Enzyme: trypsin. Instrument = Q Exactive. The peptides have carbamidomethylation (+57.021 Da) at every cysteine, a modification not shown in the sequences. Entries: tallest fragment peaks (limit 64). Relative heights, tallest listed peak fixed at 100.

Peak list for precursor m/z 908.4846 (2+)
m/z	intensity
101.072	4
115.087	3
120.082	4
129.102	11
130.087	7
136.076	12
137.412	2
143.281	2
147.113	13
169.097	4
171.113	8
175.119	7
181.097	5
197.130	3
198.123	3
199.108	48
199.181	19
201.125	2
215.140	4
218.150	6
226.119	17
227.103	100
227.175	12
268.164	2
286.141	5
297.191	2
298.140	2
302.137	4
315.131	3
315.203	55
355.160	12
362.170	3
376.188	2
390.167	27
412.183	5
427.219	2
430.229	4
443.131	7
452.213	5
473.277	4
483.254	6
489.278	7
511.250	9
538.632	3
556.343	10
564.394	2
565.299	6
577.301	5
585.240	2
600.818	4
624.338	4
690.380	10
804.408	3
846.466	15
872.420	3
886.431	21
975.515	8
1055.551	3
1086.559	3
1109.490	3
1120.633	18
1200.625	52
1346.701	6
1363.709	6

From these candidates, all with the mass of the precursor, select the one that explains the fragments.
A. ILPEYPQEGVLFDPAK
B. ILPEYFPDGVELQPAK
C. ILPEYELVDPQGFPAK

A

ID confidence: 0.99
Marked peaks: immonium Q = 101.072 | immonium F = 120.082 | y(1)-H2O = 129.102 | y(1)-NH3 = 130.087 | immonium Y = 136.076 | y(1) = 147.113 | a(2) = 199.181 | y(2)-NH3 = 201.125 | y(2) = 218.150 | b(2) = 227.175 | int. EGV = 286.141 | y(3)-H2O = 297.191 | int. QEG = 315.131 | y(3) = 315.203 | int. PQE = 355.160 | int. LFD = 376.188 | int. PEY = 390.167 | int. PQEG = 412.183 | y(4) = 430.229 | int. PQEGV = 511.250 | y(5) = 577.301 | y(11)++ = 600.818 | int. PQEGVL = 624.338 | y(6) = 690.380 | y(8) = 846.466 | y(9) = 975.515 | y(10)-NH3 = 1086.559 | y(11) = 1200.625